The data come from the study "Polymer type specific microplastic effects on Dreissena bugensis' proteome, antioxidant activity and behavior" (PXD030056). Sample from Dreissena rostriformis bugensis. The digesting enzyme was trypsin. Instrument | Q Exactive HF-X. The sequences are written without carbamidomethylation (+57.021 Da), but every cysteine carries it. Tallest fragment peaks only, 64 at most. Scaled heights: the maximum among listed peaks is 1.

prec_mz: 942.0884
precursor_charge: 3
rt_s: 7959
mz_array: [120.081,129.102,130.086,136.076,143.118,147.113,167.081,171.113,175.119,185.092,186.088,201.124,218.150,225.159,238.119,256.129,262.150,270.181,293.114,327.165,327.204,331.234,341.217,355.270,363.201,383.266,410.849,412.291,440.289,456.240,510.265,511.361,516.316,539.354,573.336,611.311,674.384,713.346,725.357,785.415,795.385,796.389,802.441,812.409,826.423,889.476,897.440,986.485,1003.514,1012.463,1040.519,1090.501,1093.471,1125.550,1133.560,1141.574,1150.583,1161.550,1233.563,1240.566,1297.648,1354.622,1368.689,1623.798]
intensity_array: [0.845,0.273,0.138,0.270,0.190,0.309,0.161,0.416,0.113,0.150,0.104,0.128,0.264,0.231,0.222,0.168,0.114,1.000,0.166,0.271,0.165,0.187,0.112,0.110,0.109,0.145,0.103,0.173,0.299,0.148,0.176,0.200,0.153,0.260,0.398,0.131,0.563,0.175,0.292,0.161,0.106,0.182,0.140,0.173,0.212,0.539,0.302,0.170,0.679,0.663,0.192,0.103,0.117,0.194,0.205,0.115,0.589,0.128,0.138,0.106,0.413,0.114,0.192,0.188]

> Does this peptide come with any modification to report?
Yes, the peptide carries deamidation on N18.

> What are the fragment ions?
120.081 → F immonium
136.076 → Y immonium
175.119 → y1
186.088 → b2
262.150 → y2
327.204 → LAAA internal
363.201 → y3
510.265 → y4
611.311 → y5
725.357 → y6
796.389 → y7
897.440 → y8
1012.463 → y9
1125.550 → y10
1240.566 → y11
1354.622 → y12

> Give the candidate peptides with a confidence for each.
ANDTNYGLAAACFTNDLN[+0.9840]TANTFTSR
Estimated confidence: very strong, 99%
Other candidates: none found

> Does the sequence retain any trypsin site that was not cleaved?
Missed cleavages: none.

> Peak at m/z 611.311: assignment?
What appears at m/z 611.311 is y5, namely the last 5 residues (TFTSR), charge 1+.